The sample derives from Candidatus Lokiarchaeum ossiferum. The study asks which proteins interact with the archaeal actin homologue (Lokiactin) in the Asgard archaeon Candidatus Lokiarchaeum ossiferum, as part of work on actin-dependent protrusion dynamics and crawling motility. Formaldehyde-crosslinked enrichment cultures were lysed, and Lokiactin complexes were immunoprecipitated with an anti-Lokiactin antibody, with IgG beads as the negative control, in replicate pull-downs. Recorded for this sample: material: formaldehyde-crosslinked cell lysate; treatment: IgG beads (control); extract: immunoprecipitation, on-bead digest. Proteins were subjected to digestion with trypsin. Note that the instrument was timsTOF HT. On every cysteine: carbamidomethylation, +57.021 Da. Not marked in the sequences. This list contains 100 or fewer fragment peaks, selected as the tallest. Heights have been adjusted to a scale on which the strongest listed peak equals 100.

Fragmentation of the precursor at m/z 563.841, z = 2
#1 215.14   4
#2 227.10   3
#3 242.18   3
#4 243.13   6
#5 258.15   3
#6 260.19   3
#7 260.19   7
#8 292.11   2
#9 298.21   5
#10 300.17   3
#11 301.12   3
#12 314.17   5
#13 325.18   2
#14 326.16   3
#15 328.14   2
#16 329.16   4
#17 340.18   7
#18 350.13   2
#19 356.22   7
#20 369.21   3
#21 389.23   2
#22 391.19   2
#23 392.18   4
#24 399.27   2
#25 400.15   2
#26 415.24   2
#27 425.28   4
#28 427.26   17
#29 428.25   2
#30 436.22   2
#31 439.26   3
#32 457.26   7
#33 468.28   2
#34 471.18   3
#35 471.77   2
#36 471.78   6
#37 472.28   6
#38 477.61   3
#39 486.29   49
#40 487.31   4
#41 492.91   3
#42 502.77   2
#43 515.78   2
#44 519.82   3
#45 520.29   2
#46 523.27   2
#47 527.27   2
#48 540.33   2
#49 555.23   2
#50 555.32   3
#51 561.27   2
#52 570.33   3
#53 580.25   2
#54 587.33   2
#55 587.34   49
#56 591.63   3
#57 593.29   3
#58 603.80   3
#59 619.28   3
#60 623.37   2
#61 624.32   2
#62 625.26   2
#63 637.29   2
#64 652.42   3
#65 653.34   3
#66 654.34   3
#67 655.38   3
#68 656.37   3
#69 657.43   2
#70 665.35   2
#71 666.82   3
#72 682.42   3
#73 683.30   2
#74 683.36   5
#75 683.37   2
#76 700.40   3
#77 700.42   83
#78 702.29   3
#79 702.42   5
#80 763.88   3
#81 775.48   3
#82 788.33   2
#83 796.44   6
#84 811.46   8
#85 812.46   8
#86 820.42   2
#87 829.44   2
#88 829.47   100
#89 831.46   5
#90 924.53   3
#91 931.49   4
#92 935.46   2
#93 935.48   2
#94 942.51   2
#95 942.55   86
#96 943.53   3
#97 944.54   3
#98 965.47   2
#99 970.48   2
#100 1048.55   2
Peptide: AIIEITPEIK [confident, 99%]
Chemical formula: C52H91N11O16 | Theoretical neutral mass: 1125.6645 Da | Explained intensity: 68% | Bond coverage: 6 of 9 | Protein match: NAD(P)H-quinone oxidoreductase subunit I, chloroplastic (NEF87_001209, A0ABY6HR14) | Location: 458-467 | Species: Candidatus Lokiarchaeum | Observed mass: 1125.667 Da | Order taken from the database: A1-I2, P7-E8, I9-K10
Labelled peaks: 260.19 = y2; 486.29 = y4; 587.34 = y5; 700.42 = y6; 829.47 = y7; 415.24 = y7++; 942.55 = y8; 471.78 = y8++; 298.21 = b3; 427.26 = b4; 468.28 = y4-H2O; 682.42 = y6-H2O; 811.46 = y7-H2O; 924.53 = y8-H2O; 623.37 = b6-H2O; 555.32 = prec-NH3++; 215.14 = IT internal; 227.10 = PE internal; 243.13 = IE internal; 340.18 = PEI internal; 356.22 = IIE internal; 472.28 = y8++ M+1; 812.46 = y7-H2O M+1